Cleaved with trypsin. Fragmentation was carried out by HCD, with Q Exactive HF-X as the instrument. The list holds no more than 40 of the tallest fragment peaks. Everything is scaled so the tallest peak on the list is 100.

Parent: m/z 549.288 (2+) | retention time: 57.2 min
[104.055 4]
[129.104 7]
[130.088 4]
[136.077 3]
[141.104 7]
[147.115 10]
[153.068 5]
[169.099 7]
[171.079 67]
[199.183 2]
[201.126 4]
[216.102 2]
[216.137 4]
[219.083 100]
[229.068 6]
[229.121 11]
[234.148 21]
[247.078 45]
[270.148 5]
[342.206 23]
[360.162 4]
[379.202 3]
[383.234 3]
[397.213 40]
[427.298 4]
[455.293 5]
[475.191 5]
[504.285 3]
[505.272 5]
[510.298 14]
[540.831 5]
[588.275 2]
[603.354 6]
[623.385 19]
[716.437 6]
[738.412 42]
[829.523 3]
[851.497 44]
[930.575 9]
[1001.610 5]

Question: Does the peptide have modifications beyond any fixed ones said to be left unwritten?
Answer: None.

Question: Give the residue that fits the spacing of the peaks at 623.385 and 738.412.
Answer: It works out to 115.027, which fits aspartate (D) (residue mass 115.027).

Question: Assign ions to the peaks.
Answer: y1 (147.115); y2 (234.148); y3 (397.213); y4 (510.298); y5 (623.385); y6 (738.412); y7 (851.497); b2 (247.078); b3 (360.162); b4 (475.191); b5 (588.275); y1-H2O (129.104); y1-NH3 (130.088); y2-H2O (216.137); y3-H2O (379.202); b2-H2O (229.068); a2 (219.083); internal LD-CO (201.126); internal LD (229.121); internal LDL (342.206); internal LDLI (455.293); internal DLIY (505.272); immonium M (104.055); immonium Y (136.077)

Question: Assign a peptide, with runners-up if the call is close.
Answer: DMLDLIYSK
Reliability: 0.99

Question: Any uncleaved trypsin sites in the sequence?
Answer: None.